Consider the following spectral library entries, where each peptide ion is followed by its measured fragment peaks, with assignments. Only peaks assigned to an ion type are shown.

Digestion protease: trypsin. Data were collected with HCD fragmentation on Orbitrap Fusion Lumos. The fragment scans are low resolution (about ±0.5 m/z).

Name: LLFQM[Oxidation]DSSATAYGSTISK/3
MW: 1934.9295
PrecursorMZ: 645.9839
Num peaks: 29
147.2 9 y1
199.2 31 a2
227.2 30 b2
234.2 17 y2
347.3 8 y3
374.3 10 b3
378.5 15 y7^2
455.4 7 y9-H2O^2
496.2 8 b9-H2O^2
502.4 8 b4
535.5 18 y5
536.5 7 y5 13C
547.1 39 b10-H2O^2
582.5 17 b11-H2O^2
591.4 8 b11^2
592.4 80 y6
593.4 28 y6 13C
755.4 100 y7
756.4 37 y7 13C
764.4 18 b6
826.5 39 y8
827.5 17 y8 13C
851.4 10 b7
920.5 16 b8-H2O
927.6 28 y9
928.5 14 y9 13C
938.5 13 b8
1009.5 11 b9
1092.6 17 b10-H2O
Posterior probability: 99%

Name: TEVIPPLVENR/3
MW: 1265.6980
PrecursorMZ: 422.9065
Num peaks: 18
175.2 27 y1
231.2 36 b2
271.0 13 b5^2
272.2 22 y2-NH3
289.2 56 y2
330.2 36 b3
364.3 13 y6^2
413.1 44 y7^2
418.3 47 y3
425.1 12 b8^2
443.3 47 b4
517.3 100 y4
518.3 33 y4 13C
540.3 34 b5
541.3 16 b5 13C
630.4 33 y5
637.3 25 b6
727.4 32 y6
Posterior probability: 99%